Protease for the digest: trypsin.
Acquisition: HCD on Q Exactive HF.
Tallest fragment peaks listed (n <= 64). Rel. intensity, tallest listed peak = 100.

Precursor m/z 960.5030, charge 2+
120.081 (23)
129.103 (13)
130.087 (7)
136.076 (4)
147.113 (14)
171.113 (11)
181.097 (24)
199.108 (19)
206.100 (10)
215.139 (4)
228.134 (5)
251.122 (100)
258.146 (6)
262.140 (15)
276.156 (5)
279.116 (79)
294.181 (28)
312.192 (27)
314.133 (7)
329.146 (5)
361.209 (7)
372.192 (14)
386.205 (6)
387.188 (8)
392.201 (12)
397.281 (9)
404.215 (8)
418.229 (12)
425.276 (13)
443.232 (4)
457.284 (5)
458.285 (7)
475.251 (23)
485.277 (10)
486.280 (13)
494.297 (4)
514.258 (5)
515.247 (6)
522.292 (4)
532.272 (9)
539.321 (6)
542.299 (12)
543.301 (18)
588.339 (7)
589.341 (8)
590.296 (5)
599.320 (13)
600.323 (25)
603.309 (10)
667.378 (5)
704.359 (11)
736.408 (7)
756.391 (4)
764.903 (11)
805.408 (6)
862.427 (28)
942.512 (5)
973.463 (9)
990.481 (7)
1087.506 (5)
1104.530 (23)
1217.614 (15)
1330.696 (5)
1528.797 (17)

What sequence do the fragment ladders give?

The precursor, m/z 960.5030 with charge state 2+, has neutral mass 1918.991 Da.

Reading from the C-terminal end, the y series starts at water plus a proton (19.018):
y1 147.113: +128.095 = K
y2 276.156: +129.043 = E
y3 404.215: +128.059 = Q
y4 532.272: +128.057 = Q
y5 603.309: +71.037 = A
y6 704.359: +101.050 = T
y7 805.408: +101.049 = T
y8 862.427: +57.019 = G
y9 990.481: +128.054 = Q
y10 1104.530: +114.049 = N
y11 1217.614: +113.084 = L/I
y12 1330.696: +113.082 = L/I
y14 1528.797: +198.101 = perhaps P + T (order unknown)
MH+ exceeds the last y ion by 391.20, corresponding to a gap, left open

b series, reading in from the N-terminus, initial value a proton (1.007):
b2 279.116: +278.109 = perhaps D + Y, or F + M (order unknown)
b3 392.201: +113.085 = L/I
b5 590.296: +198.095 = perhaps P + T (order unknown)

From these steps alone: [gap 278.109]L[gap 198.095]LLNQGTTAQQEK. Each L may be isoleucine.

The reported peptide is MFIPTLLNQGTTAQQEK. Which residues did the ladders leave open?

- MF: calculated 278.109, observed 278.109
- PT: calculated 198.100, observed 198.095
Peptide mass: 1918.982 Da (calculated).

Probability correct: 0.99
Fragment annotation:
147.113 y1 +K
276.156 y2 +E
404.215 y3 +Q
532.272 y4 +Q
603.309 y5 +A
704.359 y6 +T
805.408 y7 +T
862.427 y8 +G
990.481 y9 +Q
1104.530 y10 +N
1217.614 y11 +L
1330.696 y12 +L
1528.797 y14 +PT
764.903 y14++
279.116 b2 +MF
392.201 b3 +I
590.296 b5 +PT
129.103 y1-H2O
130.087 y1-NH3
258.146 y2-H2O
386.205 y3-H2O
387.188 y3-NH3
514.258 y4-H2O
515.247 y4-NH3
973.463 y9-NH3
1087.506 y10-NH3
756.391 y14-NH3++
251.122 a2
171.113 int PT-CO
181.097 int PT-H2O
199.108 int PT
215.139 int TL
228.134 int LN
294.181 int IPT-H2O
312.192 int IPT
425.276 int IPTL
539.321 int PTLLN
667.378 int PTLLNQ
120.081 imm(F)